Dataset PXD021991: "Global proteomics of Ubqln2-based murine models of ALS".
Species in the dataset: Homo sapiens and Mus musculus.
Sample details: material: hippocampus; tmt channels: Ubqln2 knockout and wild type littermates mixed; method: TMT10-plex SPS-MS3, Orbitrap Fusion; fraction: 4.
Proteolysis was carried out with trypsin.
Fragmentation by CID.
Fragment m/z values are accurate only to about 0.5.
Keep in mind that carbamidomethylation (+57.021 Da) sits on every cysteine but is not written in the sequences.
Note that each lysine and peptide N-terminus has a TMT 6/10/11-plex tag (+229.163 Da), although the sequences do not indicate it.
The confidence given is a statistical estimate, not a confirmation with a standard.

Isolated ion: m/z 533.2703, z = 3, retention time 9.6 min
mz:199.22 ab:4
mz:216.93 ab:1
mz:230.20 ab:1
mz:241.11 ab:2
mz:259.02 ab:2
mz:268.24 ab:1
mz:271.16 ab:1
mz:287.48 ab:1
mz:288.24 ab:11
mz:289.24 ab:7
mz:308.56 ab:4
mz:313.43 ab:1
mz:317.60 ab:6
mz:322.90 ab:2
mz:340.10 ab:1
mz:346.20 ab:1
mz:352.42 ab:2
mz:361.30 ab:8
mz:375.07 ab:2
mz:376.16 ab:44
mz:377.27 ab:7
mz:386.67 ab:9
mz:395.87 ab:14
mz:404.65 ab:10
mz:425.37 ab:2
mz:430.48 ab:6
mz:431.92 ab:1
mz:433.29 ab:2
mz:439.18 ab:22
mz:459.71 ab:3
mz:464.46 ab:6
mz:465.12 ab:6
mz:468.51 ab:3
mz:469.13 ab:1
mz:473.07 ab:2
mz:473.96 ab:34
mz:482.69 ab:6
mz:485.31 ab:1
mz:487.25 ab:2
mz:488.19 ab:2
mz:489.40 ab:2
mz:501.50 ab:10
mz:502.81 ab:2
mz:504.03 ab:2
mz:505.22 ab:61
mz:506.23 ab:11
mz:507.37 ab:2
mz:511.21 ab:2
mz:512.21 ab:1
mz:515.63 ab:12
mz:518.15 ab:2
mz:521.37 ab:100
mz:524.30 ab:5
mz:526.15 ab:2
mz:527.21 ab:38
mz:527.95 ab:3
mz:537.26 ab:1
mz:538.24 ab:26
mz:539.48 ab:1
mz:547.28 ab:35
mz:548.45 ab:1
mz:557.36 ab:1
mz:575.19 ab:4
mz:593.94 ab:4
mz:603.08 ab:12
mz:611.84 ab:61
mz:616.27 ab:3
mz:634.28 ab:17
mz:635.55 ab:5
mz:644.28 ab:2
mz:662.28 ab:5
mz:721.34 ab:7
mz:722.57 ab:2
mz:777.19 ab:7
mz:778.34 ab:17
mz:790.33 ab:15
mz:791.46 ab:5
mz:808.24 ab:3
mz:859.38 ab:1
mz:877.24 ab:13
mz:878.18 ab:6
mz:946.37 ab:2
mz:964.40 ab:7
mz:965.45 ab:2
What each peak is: 376.16 = y(1)+ +K, 505.22 = y(2)+ +E, 634.28 = y(3)+ +E, 317.60 = y(3)++, 721.34 = y(4)+ +S, 404.65 = y(5)++ +S, 575.19 = b(3)+ +EES, 288.24 = b(3)++, 662.28 = b(4)+ +S, 790.33 = b(5)+ +Q, 877.24 = b(6)+ +S, 439.18 = b(6)++, 964.40 = b(7)+ +S, 482.69 = b(7)++, 611.84 = b(9)++ +EE, 487.25 = y(2)-H2O+, 616.27 = y(3)-H2O+, 386.67 = b(5)-H2O++, 473.96 = b(7)-H2O++, 538.24 = b(8)-H2O++, 395.87 = b(5)++ or y(5)-H2O++, 547.28 = b(8)++ or a(3)+, 527.21 = precursor-H2O+++, 377.27 = y(1)+ 13C, 506.23 = y(2)+ 13C, 791.46 = b(5)+ 13C, 878.18 = b(6)+ 13C, 965.45 = b(7)+ 13C
Proposed peptides: {"EESSQSSEEK": "almost certain"}
Modifications: only the fixed ones
Calculated mass: 1596.7885 Da
Explained intensity: 63%
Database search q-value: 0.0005
Protein's organism: Mus musculus
Residues whose order the peaks leave open: E1-S3